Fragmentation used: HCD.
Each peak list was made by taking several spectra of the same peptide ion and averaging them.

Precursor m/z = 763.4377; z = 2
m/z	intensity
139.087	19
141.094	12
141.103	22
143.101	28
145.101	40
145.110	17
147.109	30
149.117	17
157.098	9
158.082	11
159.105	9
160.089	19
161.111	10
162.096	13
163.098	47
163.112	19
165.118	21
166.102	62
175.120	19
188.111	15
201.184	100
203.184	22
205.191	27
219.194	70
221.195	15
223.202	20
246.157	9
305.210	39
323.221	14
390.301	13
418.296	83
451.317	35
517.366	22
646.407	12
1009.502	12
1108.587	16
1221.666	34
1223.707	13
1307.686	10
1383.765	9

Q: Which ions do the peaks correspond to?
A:
- cleaved tag, 305.210
- a1, 390.301
- b1, 418.296
- y1, 451.317
- b2, 517.366
- b3, 646.407
- y6, 1009.502
- y7, 1108.587

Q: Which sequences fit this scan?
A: (+304.21)-IVEENGEK(+304.21)
Confidence in the match: 0.99

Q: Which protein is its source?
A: GMP reductase (guaC, P60560), residues 255 to 262.